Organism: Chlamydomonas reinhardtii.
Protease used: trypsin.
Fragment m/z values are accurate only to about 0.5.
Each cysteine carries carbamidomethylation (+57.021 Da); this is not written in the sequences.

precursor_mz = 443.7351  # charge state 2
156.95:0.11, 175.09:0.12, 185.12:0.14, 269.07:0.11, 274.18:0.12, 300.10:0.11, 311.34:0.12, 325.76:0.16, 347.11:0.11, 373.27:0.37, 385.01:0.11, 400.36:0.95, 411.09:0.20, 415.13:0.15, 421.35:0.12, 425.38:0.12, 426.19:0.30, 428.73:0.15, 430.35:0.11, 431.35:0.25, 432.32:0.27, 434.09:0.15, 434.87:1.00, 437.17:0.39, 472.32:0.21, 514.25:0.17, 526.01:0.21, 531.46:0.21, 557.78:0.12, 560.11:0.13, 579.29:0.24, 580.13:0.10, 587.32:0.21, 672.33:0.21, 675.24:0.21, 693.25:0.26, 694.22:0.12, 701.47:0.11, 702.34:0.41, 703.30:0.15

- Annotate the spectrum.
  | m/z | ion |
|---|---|
| 175.09 | y1 |
| 185.12 | b2 |
| 274.18 | y2 |
| 300.10 | b3 |
| 373.27 | y3 |
| 400.36 | y7++ |
| 415.13 | b4 |
| 434.87 | parent-H2O++ |
| 472.32 | y4 |
| 514.25 | b5 |
| 587.32 | y5 |
| 702.34 | y6 |
| 703.30 | y6 M+1 |

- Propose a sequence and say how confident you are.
  SPDDVVVR
Estimated probability: 0.99

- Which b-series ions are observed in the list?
  b2, b3, b4 and b5.

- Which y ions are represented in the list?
  y1, y2, y3, y4, y5, y6 and y7.